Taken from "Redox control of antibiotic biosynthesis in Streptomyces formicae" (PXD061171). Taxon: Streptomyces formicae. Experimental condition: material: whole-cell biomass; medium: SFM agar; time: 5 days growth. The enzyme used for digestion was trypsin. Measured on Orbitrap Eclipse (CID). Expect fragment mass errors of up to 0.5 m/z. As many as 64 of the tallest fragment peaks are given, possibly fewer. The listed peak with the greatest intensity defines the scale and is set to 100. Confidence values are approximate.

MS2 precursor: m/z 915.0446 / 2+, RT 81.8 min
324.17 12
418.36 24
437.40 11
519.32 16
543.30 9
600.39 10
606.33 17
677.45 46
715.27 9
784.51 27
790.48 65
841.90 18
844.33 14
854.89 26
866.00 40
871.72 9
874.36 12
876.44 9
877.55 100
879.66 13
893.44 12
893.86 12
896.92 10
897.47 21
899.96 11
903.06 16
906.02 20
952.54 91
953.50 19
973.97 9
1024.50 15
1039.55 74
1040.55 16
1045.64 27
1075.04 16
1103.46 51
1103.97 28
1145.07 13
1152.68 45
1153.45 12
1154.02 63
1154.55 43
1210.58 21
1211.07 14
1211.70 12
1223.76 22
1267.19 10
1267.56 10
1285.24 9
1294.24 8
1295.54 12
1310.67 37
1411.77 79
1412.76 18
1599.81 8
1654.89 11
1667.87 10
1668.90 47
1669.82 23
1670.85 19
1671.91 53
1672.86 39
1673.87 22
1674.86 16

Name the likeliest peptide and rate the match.
[TMTpro]-LTSALSPAPSLGAALR
Confidence: high

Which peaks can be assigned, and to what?
418.36,b(1)
519.32,b(2)
600.39,y(6)
606.33,b(3)
677.45,b(4)
784.51,y(8)
790.48,b(5)
877.55,b(6)
906.02,p-H2O^2
952.54,y(10)
953.50,y(10) iso1
1039.55,y(11)
1040.55,y(11) iso1
1045.64,b(8)
1152.68,y(12)
1223.76,y(13)
1310.67,y(14)
1411.77,y(15)
1412.76,y(15) iso1
1654.89,b(15)